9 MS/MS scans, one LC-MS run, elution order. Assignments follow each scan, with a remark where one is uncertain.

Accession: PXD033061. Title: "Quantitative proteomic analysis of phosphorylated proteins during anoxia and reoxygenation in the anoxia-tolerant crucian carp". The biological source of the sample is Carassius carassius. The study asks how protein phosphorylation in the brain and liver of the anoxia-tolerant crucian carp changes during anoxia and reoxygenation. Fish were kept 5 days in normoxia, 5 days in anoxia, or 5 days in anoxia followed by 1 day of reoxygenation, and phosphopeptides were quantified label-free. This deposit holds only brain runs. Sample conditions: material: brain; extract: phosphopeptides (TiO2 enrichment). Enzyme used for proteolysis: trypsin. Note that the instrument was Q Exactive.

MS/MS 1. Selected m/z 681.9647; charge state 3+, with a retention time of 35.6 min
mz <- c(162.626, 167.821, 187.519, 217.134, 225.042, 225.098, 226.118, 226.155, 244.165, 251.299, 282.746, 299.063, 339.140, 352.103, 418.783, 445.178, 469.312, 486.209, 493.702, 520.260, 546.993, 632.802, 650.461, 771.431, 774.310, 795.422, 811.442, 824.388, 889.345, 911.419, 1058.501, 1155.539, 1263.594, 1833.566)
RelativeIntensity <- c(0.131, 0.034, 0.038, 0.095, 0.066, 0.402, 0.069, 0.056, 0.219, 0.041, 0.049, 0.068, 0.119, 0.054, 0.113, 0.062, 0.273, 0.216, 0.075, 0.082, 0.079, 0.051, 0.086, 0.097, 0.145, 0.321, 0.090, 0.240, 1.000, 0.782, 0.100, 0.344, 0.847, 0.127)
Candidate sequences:
  SHNFSSNDPFSSTS(+79.97)PKPK [highly likely, 85%]
  SHNFSSNDPFSST(+79.97)SPKPK [less likely, 5%]
  SHNFSSNDPFSS(+79.97)TSPKPK [less likely, 5%]
Peak annotations (top candidate):
mz,ion
244.165,y2
469.312,y4
824.388,y7
911.419,y8
1058.501,y9
1155.539,y10
225.098,b2
339.140,b3
486.209,b4
774.310,b7
889.345,b8
445.178,b8 2+
493.702,b9 2+
226.155,y2-H2O

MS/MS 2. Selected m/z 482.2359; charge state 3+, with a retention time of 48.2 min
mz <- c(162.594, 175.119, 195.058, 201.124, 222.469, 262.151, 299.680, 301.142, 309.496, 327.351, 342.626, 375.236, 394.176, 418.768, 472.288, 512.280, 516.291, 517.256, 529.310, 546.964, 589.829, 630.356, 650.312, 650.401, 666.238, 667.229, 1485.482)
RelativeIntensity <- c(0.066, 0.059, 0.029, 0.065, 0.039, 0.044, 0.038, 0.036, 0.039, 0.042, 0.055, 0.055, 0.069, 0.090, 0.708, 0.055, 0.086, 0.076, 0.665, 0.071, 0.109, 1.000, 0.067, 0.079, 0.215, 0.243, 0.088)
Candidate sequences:
  QRSYS(+79.97)ITGPISR [about even, 50%]
  QRS(+79.97)YSITGPISR [about even, 40%]
  QRSY(+79.97)SITGPISR [less likely, 10%]
Peak annotations (top candidate):
mz,ion
175.119,y1
262.151,y2
375.236,y3
472.288,y4
529.310,y5
630.356,y6
512.280,y5-NH3
650.312,y11-NH3 2+
517.256,b4-H2O
342.626,b5-H2O 2+
201.124,int IS

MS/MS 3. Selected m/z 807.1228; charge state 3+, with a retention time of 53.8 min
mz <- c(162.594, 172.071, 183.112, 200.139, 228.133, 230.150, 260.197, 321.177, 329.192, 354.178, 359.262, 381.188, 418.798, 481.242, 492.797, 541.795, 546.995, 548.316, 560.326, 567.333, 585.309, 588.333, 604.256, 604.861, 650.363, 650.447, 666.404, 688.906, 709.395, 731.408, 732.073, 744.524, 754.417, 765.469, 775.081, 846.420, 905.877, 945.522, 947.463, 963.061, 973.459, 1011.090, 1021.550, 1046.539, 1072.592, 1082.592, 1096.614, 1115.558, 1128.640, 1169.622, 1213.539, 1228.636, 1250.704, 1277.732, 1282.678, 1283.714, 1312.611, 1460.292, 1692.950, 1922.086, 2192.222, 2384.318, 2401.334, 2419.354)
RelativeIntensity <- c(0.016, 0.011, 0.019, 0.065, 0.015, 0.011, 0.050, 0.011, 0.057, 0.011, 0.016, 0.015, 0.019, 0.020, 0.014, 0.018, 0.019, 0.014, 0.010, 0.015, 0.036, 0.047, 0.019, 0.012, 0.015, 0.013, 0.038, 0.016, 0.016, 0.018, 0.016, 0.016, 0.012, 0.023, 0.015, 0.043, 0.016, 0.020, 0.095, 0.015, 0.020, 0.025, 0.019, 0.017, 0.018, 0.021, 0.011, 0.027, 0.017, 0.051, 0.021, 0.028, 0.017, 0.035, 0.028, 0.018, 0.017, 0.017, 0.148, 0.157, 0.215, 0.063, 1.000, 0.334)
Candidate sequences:
  QVGNVTKPTIVISHEDDKVVIK [highly likely, 90%]
Peak annotations:
mz,ion
260.197,y2
359.262,y3
945.522,y8
1082.592,y9
541.795,y9 2+
1169.622,y10
585.309,y10 2+
1282.678,y11
1692.950,y15
1922.086,y17
1011.090,y18 2+
2192.222,y20
1096.614,y20 2+
731.408,y20 3+
228.133,b2
381.188,b4-H2O
481.242,b5-NH3
709.395,b7-H2O
1021.550,b10-NH3
560.326,b11-H2O 2+
200.139,a2
2419.354,precursor

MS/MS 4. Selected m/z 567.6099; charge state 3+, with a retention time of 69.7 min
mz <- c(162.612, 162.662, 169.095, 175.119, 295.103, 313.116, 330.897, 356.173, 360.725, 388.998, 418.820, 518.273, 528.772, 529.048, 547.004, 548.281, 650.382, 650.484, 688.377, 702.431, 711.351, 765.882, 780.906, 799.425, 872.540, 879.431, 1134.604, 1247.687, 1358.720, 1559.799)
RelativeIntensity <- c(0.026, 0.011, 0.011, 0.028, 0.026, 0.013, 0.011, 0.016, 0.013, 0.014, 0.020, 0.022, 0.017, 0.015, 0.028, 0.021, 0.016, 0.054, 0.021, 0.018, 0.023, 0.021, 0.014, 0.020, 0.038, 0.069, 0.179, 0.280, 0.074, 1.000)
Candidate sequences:
  AS(+79.97)SQIVRPAPYFER [about even, 55%]
  ASS(+79.97)QIVRPAPYFER [about even, 45%]
Peak annotations (top candidate):
mz,ion
175.119,y1
711.351,y5
356.173,y5 2+
879.431,y7
518.273,y8 2+
1134.604,y9
1247.687,y10
688.377,y11 2+
1358.720,y11-NH3

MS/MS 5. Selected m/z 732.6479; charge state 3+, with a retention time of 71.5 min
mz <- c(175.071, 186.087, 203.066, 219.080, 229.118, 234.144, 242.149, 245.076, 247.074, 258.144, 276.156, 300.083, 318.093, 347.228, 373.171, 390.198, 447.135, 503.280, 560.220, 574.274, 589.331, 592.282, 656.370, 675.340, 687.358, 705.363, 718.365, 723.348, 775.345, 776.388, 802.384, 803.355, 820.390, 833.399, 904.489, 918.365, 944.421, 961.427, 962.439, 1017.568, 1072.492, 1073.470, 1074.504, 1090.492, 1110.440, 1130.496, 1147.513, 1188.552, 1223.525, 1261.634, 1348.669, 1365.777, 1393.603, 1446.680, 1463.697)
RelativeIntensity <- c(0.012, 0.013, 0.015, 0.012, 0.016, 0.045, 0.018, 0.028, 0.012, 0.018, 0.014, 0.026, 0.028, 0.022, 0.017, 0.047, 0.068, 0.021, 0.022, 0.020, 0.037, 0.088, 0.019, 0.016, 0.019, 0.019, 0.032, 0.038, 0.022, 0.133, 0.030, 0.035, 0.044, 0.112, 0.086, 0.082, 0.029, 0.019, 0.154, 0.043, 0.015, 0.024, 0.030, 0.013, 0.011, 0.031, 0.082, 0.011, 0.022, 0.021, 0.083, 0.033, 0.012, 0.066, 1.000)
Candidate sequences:
  GHNTS(+79.97)IIDMGQEDENQLSK [more likely than not, 65%]
  GHNT(+79.97)SIIDMGQEDENQLSK [less likely, 30%]
Peak annotations (top candidate):
mz,ion
234.144,y2
347.228,y3
589.331,y5
718.365,y6
833.399,y7
962.439,y8
1090.492,y9
1147.513,y10
574.274,y10 2+
1393.603,y12
944.421,y16 2+
803.355,b7
918.365,b8
1072.492,y9-H2O
1073.470,y9-NH3
1130.496,y10-NH3
592.282,b6-H3PO4
705.363,b7-H3PO4
820.390,b8-H3PO4
775.345,a7

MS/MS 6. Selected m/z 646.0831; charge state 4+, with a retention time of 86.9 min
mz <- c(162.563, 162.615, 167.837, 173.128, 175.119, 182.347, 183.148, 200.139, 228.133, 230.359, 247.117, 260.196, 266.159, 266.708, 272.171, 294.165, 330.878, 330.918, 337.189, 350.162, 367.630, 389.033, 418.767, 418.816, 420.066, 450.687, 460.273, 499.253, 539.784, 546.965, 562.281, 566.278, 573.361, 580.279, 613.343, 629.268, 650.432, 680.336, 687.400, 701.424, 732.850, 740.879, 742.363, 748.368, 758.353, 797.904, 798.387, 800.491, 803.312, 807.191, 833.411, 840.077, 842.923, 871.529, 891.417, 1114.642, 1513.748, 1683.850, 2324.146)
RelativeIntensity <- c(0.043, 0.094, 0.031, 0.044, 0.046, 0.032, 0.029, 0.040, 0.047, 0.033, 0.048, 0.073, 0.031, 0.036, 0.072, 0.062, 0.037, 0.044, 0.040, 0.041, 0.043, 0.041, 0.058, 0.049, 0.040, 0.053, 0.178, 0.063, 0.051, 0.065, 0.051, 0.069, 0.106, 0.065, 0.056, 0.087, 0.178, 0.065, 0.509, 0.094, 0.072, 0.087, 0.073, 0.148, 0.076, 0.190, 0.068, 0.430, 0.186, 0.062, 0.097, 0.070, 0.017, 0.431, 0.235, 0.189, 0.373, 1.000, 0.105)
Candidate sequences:
  RHS(+79.97)KDDSTLHPIGSVALNLAEIK [less likely, 35%]
  RHSKDDS(+79.97)TLHPIGSVALNLAEIK [less likely, 30%]
  RHSKDDST(+79.97)LHPIGSVALNLAEIK [less likely, 20%]
Peak annotations (top candidate):
mz,ion
260.196,y2
460.273,y4
573.361,y5
687.400,y6
800.491,y7
871.529,y8
1114.642,y11
294.165,b2
629.268,b10 2+
891.417,b16 2+
580.279,b10-H3PO4 2+
1513.748,b14-H3PO4
1683.850,b16-H3PO4
200.139,int LN-CO
228.133,int LN

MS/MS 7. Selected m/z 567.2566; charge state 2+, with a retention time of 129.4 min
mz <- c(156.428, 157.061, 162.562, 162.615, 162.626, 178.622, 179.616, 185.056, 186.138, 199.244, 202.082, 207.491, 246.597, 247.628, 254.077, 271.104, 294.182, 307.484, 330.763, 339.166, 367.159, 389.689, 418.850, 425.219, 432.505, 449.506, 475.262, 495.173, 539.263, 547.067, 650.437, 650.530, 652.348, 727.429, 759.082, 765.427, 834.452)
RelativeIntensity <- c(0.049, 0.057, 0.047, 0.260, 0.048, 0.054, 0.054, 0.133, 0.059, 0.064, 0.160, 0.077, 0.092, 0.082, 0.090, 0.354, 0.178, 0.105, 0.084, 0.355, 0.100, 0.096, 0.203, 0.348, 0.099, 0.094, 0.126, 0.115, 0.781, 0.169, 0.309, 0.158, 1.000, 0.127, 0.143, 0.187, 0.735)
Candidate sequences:
  SNS(+79.97)LLNMFK [almost certain, 99%]
Peak annotations:
mz,ion
294.182,y2
425.219,y3
539.263,y4
652.348,y5
765.427,y6
202.082,b2
834.452,y7-H3PO4
185.056,b2-NH3
271.104,b3-H3PO4

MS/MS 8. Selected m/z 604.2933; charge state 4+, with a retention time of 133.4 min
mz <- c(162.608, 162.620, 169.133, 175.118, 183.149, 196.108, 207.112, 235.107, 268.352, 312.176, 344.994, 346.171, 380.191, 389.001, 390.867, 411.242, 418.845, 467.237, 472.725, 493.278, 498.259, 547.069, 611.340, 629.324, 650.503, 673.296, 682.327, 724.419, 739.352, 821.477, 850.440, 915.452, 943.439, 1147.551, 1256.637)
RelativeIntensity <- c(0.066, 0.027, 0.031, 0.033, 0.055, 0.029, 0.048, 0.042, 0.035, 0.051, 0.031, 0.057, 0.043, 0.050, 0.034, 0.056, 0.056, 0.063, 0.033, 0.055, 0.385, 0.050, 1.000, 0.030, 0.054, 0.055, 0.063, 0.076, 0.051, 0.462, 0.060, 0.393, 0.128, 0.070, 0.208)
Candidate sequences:
  ELHLGMGGS(+79.97)PVSFSNPILWHR [highly likely, 95%]
Peak annotations:
mz,ion
175.118,y1
312.176,y2
498.259,y3
611.340,y4
724.419,y5
821.477,y6
411.242,y6 2+
1256.637,y10
380.191,b3
493.278,b4
1147.551,b12-H3PO4
207.112,int SF-CO
235.107,int SF

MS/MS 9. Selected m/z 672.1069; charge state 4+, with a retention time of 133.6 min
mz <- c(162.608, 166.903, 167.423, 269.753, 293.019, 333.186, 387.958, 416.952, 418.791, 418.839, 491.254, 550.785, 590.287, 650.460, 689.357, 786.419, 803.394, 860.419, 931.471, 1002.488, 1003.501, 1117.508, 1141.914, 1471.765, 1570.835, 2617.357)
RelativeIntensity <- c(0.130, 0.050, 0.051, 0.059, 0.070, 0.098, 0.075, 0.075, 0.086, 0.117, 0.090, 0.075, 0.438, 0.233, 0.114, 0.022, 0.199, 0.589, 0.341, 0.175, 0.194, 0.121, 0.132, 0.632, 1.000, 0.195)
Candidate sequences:
  KGDLTDTEKELLQVIAAGNVQEASR [highly likely, 90%]
Peak annotations:
mz,ion
333.186,y3
590.287,y5
689.357,y6
803.394,y7
860.419,y8
931.471,y9
1002.488,y10
1471.765,b13
491.254,b13 3+
1570.835,b14